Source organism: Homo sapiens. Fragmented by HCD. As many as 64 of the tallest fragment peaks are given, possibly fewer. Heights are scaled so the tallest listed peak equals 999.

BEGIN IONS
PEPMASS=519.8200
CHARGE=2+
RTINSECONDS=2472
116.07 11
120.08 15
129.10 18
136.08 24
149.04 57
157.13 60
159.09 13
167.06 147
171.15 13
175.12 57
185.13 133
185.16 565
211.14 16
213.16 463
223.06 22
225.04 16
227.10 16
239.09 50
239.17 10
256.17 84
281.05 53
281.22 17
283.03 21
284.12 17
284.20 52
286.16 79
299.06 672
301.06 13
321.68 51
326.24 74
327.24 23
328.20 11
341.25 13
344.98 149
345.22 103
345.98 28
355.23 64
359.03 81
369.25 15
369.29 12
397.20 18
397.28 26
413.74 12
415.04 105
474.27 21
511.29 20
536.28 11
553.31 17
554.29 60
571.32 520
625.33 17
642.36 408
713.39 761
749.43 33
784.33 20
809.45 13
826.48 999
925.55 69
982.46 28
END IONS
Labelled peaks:
* 826.48 = y8
* 713.39 = y7
* 185.16 = a2
* 571.32 = y5
* 213.16 = b2
* 642.36 = y6
* 185.13 = IA internal
* 345.22 = y3
* 256.17 = IAA internal
* 286.16 = y5^2
* 326.24 = b3
* 925.55 = y9
* 355.23 = VIAA internal
* 157.13 = IA-CO internal
* 554.29 = y5-NH3
* 175.12 = y1
* 284.20 = VIA internal
* 321.68 = y6^2
* 397.28 = b4
* 474.27 = y4
* 397.20 = PEGL internal
* 553.31 = y5-H2O
* 625.33 = y6-NH3
* 284.12 = PEG internal
* 227.10 = PE internal
* 809.45 = y8-NH3
* 413.74 = y8^2
* 369.29 = a4
* 328.20 = y3-NH3
ID: IVIAAPEGLR (confidence 99%)
Mods: none
Formula: C47H83N13O13
Mass error: +2.0 ppm
Organism: Homo sapiens
Observed mass: 1037.625 Da
Order not fixed by the main ion series: G8-L9